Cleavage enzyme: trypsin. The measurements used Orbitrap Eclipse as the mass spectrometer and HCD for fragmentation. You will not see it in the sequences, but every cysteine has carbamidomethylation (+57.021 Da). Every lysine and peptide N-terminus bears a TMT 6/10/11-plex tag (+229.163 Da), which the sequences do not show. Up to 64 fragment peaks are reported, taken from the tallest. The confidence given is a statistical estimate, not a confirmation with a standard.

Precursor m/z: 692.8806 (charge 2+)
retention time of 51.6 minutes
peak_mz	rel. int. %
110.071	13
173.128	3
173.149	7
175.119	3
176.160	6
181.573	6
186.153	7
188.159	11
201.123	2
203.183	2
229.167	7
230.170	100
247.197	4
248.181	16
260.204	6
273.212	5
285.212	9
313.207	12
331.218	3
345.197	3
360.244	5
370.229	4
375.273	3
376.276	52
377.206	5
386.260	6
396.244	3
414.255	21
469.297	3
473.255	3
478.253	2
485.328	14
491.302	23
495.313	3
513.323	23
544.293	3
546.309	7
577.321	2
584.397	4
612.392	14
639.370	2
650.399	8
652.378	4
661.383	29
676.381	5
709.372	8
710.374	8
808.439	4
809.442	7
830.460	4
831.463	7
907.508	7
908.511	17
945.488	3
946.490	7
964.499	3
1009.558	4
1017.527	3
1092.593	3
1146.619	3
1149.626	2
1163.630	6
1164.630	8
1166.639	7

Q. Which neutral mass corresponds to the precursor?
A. 1383.747 Da. Working: subtract the proton mass 1.00728 from the m/z, then multiply by 2.

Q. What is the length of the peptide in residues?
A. 7 amino acid residues.

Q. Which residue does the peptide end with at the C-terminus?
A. Lysine, i.e. K.

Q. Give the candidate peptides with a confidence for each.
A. M(+15.99)TVVW(+31.99)DK 90%

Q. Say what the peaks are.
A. intact tag = 230.170, y1 = 376.276, b1 = 377.206, b2-CH4SO = 414.255, b2 = 478.253, y2 = 491.302, b3-CH4SO = 513.323, b3 = 577.321, b4-CH4SO = 612.392, y3 = 709.372, y4 = 808.439, b5-CH4SO = 830.460, y5 = 907.508, b6-CH4SO = 945.488

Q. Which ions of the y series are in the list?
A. y1, y2, y3, y4 and y5.